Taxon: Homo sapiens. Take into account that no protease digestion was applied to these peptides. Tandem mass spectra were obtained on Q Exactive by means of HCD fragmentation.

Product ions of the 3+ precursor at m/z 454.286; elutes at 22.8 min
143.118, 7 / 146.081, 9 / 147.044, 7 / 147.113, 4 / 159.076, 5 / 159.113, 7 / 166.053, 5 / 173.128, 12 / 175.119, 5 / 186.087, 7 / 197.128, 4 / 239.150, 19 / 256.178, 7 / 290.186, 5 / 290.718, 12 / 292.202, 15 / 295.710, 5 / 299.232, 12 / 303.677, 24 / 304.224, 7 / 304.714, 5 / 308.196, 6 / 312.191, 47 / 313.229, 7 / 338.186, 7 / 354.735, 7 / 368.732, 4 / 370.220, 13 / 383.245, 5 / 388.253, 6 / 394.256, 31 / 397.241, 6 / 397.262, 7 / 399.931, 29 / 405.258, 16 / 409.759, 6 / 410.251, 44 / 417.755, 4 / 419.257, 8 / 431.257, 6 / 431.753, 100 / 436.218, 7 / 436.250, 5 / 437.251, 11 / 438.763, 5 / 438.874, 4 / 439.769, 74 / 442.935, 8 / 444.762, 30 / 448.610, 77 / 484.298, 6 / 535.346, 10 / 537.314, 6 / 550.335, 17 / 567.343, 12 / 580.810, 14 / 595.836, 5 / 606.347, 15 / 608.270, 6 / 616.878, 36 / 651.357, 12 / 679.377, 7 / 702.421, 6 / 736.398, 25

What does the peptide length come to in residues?
11 residues.

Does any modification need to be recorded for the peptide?
None to report.

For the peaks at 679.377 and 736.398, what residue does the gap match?
Taking the difference yields 57.021, in agreement with glycine (G), residue mass 57.021.

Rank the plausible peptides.
1) KVRKIGELVRY (confidence 99%)

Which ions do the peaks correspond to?
304.224 b5-18(2+)
304.714 b5-17(2+)
313.229 b5(2+)
338.186 y2
437.251 y3
448.610 p-17(3+)
550.335 y4
567.343 y9(2+)
616.878 y10(2+)
679.377 y5
736.398 y6

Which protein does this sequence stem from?
Double-stranded RNA-specific adenosine deaminase (ADAR, P55265), residues 712 to 722.

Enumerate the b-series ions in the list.
b5.